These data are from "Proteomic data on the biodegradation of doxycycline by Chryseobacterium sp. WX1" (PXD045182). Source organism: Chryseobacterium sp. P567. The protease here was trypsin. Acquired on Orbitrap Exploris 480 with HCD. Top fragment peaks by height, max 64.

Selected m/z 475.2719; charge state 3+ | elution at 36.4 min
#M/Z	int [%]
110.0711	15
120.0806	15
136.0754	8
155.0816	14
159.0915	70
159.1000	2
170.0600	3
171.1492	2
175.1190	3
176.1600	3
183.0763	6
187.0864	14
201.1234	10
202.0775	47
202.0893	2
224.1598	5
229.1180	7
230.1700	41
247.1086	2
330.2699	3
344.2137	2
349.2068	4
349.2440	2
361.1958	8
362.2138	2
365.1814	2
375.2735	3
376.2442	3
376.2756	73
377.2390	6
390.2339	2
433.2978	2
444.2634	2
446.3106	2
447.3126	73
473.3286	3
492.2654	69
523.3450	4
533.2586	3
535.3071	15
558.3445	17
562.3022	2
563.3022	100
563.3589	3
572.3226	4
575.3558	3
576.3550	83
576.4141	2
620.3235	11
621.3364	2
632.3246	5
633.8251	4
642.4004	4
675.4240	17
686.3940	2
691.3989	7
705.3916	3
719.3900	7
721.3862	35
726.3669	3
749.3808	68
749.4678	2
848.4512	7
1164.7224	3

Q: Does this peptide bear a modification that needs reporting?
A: Yes: a TMT 6/10/11-plex tag on the N-terminus, deamidation on N2 and a TMT 6/10/11-plex tag on K8.

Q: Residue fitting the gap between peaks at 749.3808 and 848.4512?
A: That is a gap of 99.0704, so it matches valine (V) (residue mass 99.0684).

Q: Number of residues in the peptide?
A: 8 amino acid residues.

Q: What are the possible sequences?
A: [TMT6plex]-FN[Deamidated]AWVEAK[TMT6plex] [high]

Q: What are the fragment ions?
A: Imm-F (120.0806); Imm-W (159.0915); int(VE-CO) (201.1234); y2++ (224.1598); int(VE) (229.1180); whole tag (230.1700); a1+ (349.2440); y1+ (376.2756); b1+ (377.2390); y2+ (447.3126); b2+ (492.2654); a3+ (535.3071); y3-H2O+ (558.3445); b3+ (563.3022); y3+ (576.3550); y4+ (675.4240); a4+ (721.3862); b4+ (749.3808); b5+ (848.4512)

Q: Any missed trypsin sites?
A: Count: 0.

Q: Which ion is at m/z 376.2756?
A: At m/z 376.2756 the ion is y1+, which denotes the last residue (K), charge 1+.